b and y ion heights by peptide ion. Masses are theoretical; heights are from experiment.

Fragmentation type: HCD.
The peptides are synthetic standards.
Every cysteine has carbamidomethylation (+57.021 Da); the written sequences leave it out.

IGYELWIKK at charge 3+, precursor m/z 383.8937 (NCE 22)
147.1128  4 y1,
171.1128  4 b2,
194.6496  1 y3^2,
275.2078  4 y2,
287.6892  1 y4^2,
334.1761  1 b3,
344.2312  1 y5^2,
388.2918  5 y3,
408.7525  3 y6^2,
463.2187  4 b4,
490.2842  16 y7^2,
502.2842  1 b8^2,
518.7949  100 y8^2,
574.3712  7 y4,
576.3028  1 b5,
687.4552  8 y5,
762.3821  1 b6,
816.4978  9 y6

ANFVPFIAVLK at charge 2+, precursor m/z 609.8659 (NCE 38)
147.1128  12 y1,
186.0873  100 b2,
260.1969  10 y2,
333.1557  44 b3,
359.2653  7 y3,
394.2574  7 y7^2,
430.3024  12 y4,
543.3865  7 y5,
690.4549  3 y6,
787.5076  48 y7,
886.5760  6 y8,
1033.6444  3 y9

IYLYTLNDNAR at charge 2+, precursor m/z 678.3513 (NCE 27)
175.1190  2 y1,
246.1561  1 y2,
277.1547  100 b2,
351.6801  1 y6^2,
360.1990  10 y3,
390.2387  27 b3,
402.2039  1 y7^2,
475.2259  6 y4,
483.7356  4 y8^2,
540.2776  4 y9^2,
553.3021  2 b4,
589.2689  25 y5,
621.8093  3 y10^2,
654.3497  2 b5,
702.3529  27 y6,
767.4338  1 b6,
803.4006  63 y7,
966.4639  70 y8,
1079.5480  57 y9,
1242.6113  6 y10

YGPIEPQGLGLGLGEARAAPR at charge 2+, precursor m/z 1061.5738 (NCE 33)
175.1190  6 y1,
272.1717  11 y2,
318.1448  7 b3,
343.2088  5 y3,
414.2459  8 y4,
431.2289  4 b4,
499.2805  2 y10^2,
560.2715  9 b5,
641.3842  21 y6,
669.3860  3 y14^2,
781.9417  100 y16^2,
827.4482  2 y8,
842.4043  2 b8,
846.4630  7 y17^2,
925.9916  2 b19^2,
940.5323  2 y9,
951.5314  15 y19^2,
955.4883  4 b9,
980.0422  6 y20^2,
997.5538  4 y10,
1125.5939  2 b11,
1167.6593  4 y12,
1280.7433  2 y13,
1337.7648  4 y14,
1562.8761  10 y16

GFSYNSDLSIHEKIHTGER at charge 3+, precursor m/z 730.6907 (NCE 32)
175.1190  45 y1,
205.0972  48 b2,
292.1292  30 b3,
462.2307  16 y4,
553.7887  48 y9^2,
599.2896  41 y5,
653.8467  36 y11^2,
710.3888  63 y12^2,
712.3737  59 y6,
767.9023  31 y13^2,
811.4183  61 y14^2,
840.4686  37 y7,
868.4398  100 y15^2,
949.9714  33 y16^2,
969.5112  46 y8,
993.4874  42 y17^2,
1106.5702  58 y9,
1306.6863  26 y11

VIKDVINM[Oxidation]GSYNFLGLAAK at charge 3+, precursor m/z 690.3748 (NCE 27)
147.1128  21 y1,
213.1598  47 b2,
218.1499  31 y2,
289.1870  55 y3,
341.2547  5 b3,
360.2262  3 y7^2,
391.7422  14 b7^2,
402.2711  13 y4,
417.2476  3 y8^2,
456.2816  44 b4,
459.2926  100 y5,
465.2599  21 b8^2,
493.7706  11 b9^2,
498.7793  8 y9^2,
537.2866  12 b10^2,
542.2953  1 y10^2,
555.3501  36 b5,
570.8060  2 y11^2,
572.3766  83 y6,
618.8183  2 b11^2,
644.3237  19 y12^2,
668.4341  48 b6,
675.8397  9 b12^2,
701.3452  25 y13^2,
719.4450  67 y7,
749.3740  19 b13^2,
757.8872  7 y14^2,
782.4771  22 b7,
805.9160  2 b14^2,
807.4214  2 y15^2,
833.4880  97 y8,
864.9349  1 y16^2,
928.9824  55 y17^2,
962.0059  1 b18^2,
985.5244  10 y18^2,
986.5339  14 b9,
996.5513  75 y9,
1073.5659  12 b10,
1083.5834  23 y10,
1140.6047  51 y11,
1236.6293  3 b11,
1287.6401  5 y12,
1350.6722  3 b12,
1401.6831  2 y13,
1497.7406  2 b13

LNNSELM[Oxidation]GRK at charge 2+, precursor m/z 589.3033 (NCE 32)
147.1128  13 y1,
228.1343  100 b2,
418.7184  17 y7^2,
475.7398  28 y8^2,
532.7613  92 y9^2,
620.3549  54 y5,
749.3975  22 y6,
836.4294  98 y7,
950.4724  74 y8,
1064.5153  20 y9

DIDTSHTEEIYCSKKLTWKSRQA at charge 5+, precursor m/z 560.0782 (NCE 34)
218.1135  5 y2,
229.1183  56 b2,
295.1745  14 y5^2,
344.1452  5 b3,
374.2146  29 y3,
388.2141  13 y6^2,
438.7379  10 y7^2,
444.9297  6 y11^3,
461.2467  85 y4,
495.2800  13 y8^2,
498.2733  32 y12^3,
552.6277  34 y13^3,
559.3275  25 y9^2,
589.3416  48 y5,
666.8909  58 y11^2,
676.3508  17 y16^3,
710.0334  17 y17^3,
746.9063  100 y12^2,
755.7197  12 y18^3,
775.4210  23 y6,
784.7303  15 y19^3,
828.4379  51 y13^2,
876.4686  24 y7,
989.5527  12 y8,
1117.6477  7 y9

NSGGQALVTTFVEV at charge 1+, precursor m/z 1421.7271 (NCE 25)
515.2208  27 b6,
628.3049  51 b7,
727.3734  100 b8,
828.4210  24 b9,
929.4687  30 b10,
1076.5371  42 b11,
1175.6055  54 b12,
1304.6481  39 b13

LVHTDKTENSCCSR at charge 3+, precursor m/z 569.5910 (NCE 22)
213.1598  17 b2,
350.2187  32 b3,
392.1472  2 y6^2,
422.1816  2 y3,
451.2664  7 b4,
462.7429  10 b8^2,
507.1924  3 y8^2,
519.7643  3 b9^2,
563.2804  6 b10^2,
571.2399  3 y9^2,
582.2123  9 y4,
628.7534  15 y10^2,
669.2443  10 y5,
679.2772  91 y11^2,
747.8066  100 y12^2,
783.2872  9 y6,
797.3408  4 y13^2

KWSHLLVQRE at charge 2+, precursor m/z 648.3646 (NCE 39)
148.0604  13 y1,
304.1616  12 y2,
315.1815  12 b2,
402.2136  2 b3,
432.2201  21 y3,
447.7614  18 y7^2,
491.2774  7 y8^2,
531.2885  39 y4,
539.2725  8 b4,
584.3171  6 y9^2,
644.3726  93 y5,
652.3566  4 b5,
757.4567  100 y6,
894.5156  41 y7,
981.5476  81 y8,
1167.6270  30 y9

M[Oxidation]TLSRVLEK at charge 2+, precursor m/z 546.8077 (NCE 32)
147.1128  100 y1,
249.0903  45 b2,
276.1554  42 y2,
303.1574  6 b5^2,
352.6916  11 b6^2,
362.1744  11 b3,
389.2395  18 y3,
409.2336  5 b7^2,
422.7662  15 y7^2,
473.2900  13 y8^2,
473.7549  5 b8^2,
488.3079  7 y4,
605.3076  10 b5,
644.4090  10 y5,
704.3760  22 b6,
731.4410  62 y6,
817.4600  44 b7,
844.5251  80 y7,
945.5728  27 y8,
946.5026  53 b8

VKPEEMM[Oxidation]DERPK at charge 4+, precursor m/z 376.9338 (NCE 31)
147.1128  40 y1,
200.6370  6 y3^2,
228.1707  9 b2,
244.1656  36 y2,
265.1583  58 y4^2,
292.1579  4 b5^2,
322.6718  11 y5^2,
351.1564  6 y8^3,
396.1895  21 y6^2,
400.2667  40 y3,
421.1899  4 b10^3,
426.5215  4 y10^3,
461.7097  18 y7^2,
469.2198  7 y11^3,
526.2310  7 y8^2,
529.3093  100 y4,
583.3086  6 b5,
590.7523  6 y9^2,
631.2812  7 b10^2,
639.2787  38 y10^2,
644.3362  97 y5,
791.3716  23 y6,
922.4121  5 y7,
1051.4547  7 y8,
1180.4973  4 y9

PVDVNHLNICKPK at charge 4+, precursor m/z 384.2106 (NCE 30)
147.1128  54 y1,
197.1284  30 b2,
244.1656  100 y2,
312.1554  30 b3,
331.6665  36 b6^2,
372.2605  26 y3,
380.2127  12 y6^2,
388.2085  29 b7^2,
411.2238  11 b4,
445.2299  87 b8^2,
505.2842  22 y8^2,
525.2667  15 b5,
532.2912  73 y4,
562.3057  23 y9^2,
611.8399  12 y10^2,
645.3752  8 y5,
662.3256  22 b6,
669.3533  51 y11^2,
759.4182  15 y6,
872.5023  12 y7